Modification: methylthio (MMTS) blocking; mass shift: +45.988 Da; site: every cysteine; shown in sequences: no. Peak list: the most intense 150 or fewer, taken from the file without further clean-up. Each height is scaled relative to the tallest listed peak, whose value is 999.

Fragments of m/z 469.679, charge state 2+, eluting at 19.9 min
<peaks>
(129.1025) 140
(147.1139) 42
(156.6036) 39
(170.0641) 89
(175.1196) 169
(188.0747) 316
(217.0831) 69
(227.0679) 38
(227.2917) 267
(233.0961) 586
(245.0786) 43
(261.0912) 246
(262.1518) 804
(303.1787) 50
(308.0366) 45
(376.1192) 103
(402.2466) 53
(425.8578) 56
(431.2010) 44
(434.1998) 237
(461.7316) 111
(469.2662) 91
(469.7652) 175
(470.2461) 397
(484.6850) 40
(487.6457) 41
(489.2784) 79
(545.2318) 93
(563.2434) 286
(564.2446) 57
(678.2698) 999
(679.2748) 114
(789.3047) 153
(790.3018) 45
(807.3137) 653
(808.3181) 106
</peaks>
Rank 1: MEDEGDSR
Probability: 99%
Share of listed intensity explained: 70%
Bond coverage: 6 of 7
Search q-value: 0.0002
Ions assigned: y1 (175.1196) | ED-CO internal (217.0831) | ED-H2O internal (227.0679) | a2 (233.0961) | ED internal (245.0786) | b2 (261.0912) | y2 (262.1518) | b3 (376.1192) | y4 (434.1998) | y5-H2O (545.2318) | y5 (563.2434) | y5 M+1 (564.2446) | y6 (678.2698) | y6 M+1 (679.2748) | y7-H2O (789.3047) | y7-H2O M+1 (790.3018) | y7 (807.3137) | y7 M+1 (808.3181)

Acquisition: organism=Arabidopsis thaliana. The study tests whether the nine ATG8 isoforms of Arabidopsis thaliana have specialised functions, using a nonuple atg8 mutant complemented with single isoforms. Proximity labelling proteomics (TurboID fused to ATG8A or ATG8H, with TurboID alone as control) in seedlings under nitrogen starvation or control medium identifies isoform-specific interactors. Recorded for this sample: strain: Col-0; material: seedlings, 7-day-old; extract: streptavidin pull-down of biotinylated proteins, on-bead trypsin digest. The sample was digested using trypsin. Acquisition: HCD on Orbitrap Exploris 480.